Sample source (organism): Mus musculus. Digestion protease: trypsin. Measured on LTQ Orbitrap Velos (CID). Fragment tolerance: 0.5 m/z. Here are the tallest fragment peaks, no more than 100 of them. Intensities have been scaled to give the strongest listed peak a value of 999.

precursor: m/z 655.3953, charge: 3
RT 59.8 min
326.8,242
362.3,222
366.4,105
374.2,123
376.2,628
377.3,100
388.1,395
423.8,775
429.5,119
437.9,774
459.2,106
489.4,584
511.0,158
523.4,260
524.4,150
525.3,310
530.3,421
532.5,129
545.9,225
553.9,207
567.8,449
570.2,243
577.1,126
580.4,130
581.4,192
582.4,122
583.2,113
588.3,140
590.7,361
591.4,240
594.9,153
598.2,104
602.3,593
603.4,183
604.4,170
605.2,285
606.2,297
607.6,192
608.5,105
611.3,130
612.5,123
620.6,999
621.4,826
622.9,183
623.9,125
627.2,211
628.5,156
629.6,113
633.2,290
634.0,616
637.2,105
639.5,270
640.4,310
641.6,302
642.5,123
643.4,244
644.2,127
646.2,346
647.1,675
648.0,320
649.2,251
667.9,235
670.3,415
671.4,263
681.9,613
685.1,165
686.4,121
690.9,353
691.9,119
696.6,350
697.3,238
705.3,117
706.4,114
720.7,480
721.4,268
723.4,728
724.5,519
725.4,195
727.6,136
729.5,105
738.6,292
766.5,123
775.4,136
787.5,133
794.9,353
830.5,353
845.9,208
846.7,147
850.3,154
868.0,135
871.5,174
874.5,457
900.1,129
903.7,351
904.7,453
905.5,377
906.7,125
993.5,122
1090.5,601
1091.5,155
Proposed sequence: [+229.1629]-K[+229.1629]MGVPYC[+125.0477]IIK[+229.1629] [99%]
Elemental formula: C83[13C]12H157N16[15N]3O20S2; Monoisotopic mass: 1963.1607 Da; Share of listed intensity explained: 24%; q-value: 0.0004; Observed mass: 1963.164 Da; Order taken from the database: K1-G3
Annotation: 376.2 = y1 +K[+229.1629] | 489.4 = y2 +I | 602.3 = y3 +I | 830.5 = y4 +C[+125.0477] | 993.5 = y5 +Y | 1090.5 = y6 +P | 545.9 = y6(2+) | 775.4 = b3 +[+229.1629]-K[+229.1629]MG | 874.5 = b4 +V | 437.9 = b4(2+) | 567.8 = b6(2+) +PY | 681.9 = b7(2+) +C[+125.0477] | 738.6 = b8(2+) +I | 794.9 = b9(2+) +I | 377.3 = y1+i | 603.4 = y3+i | 1091.5 = y6+i